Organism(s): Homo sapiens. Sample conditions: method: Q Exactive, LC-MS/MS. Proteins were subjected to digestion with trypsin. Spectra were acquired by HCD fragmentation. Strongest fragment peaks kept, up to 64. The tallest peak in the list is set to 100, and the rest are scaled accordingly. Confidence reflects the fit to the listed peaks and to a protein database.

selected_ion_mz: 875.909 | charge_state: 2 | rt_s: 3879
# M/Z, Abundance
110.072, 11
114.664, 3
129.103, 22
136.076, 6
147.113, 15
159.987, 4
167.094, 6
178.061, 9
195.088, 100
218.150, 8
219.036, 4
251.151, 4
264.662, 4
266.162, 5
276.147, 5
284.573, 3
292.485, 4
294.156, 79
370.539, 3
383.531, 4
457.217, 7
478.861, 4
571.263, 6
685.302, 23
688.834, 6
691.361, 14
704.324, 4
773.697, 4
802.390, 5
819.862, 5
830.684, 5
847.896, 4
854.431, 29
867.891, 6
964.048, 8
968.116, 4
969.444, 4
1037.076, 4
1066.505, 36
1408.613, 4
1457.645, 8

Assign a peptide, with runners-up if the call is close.
GHVYNNPN[Deamidated]YGSSELAK
Probability correct: 0.99
Alternative assignments: none close

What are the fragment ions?
147.113 y1, 218.150 y2, 691.361 y7, 854.431 y8, 969.444 y9, 1066.505 y10, 1457.645 y13, 195.088 b2, 294.156 b3, 457.217 b4, 571.263 b5, 685.302 b6, 129.103 y1-H2O, 276.147 b3-H2O, 167.094 a2, 266.162 a3, 110.072 immonium H, 136.076 immonium Y

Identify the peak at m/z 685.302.
The peak at m/z 685.302 is the ion b6, which here means the first 6 residues (GHVYNN), charge 1+.

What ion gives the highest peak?
The peak at m/z 195.088 is b2: the first 2 residues (GH), charge 1+.